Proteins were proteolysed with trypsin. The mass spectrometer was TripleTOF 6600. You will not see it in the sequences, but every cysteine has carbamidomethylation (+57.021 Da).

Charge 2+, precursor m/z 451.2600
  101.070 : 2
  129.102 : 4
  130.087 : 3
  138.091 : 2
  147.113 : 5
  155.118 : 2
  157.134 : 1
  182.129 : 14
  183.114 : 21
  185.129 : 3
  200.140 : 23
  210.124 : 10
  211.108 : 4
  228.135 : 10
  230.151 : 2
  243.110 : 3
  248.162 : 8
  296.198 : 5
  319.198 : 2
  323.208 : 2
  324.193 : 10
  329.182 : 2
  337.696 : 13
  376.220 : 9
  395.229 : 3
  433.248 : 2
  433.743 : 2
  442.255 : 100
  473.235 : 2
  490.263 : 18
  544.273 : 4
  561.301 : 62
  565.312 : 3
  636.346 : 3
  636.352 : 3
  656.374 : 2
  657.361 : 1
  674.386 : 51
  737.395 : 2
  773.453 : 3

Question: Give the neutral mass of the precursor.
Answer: Take the m/z, subtract 1.00728, multiply what remains by 2, and you get 900.505 Da.

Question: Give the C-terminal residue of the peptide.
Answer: Lysine (K)

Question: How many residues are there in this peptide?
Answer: The peptide is 9 residues long.

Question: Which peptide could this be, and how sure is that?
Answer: QVIANGATK 0.99

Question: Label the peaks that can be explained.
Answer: 101.070 is a1, 129.102 is y1-H2O, 130.087 is y1-NH3, 147.113 is y1, 157.134 is internal-IA-CO, 185.129 is internal-IA, 200.140 is a2, 210.124 is b2-H2O, 211.108 is b2-NH3, 228.135 is b2, 230.151 is y2-H2O, 243.110 is internal-ANG, 248.162 is y2, 319.198 is y3, 323.208 is b3-H2O, 324.193 is b3-NH3, 329.182 is y7-NH3++, 337.696 is y7++, 376.220 is y4, 395.229 is b4-NH3, 442.255 is prec-H2O++, 473.235 is y5-NH3, 490.263 is y5, 544.273 is y6-NH3, 561.301 is y6, 565.312 is b6-H2O, 636.346 is b7-H2O, 656.374 is y7-H2O, 657.361 is y7-NH3, 674.386 is y7, 737.395 is b8-H2O, 773.453 is y8

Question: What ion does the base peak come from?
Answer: m/z 442.255 = prec-H2O++; the whole peptide after loss of water.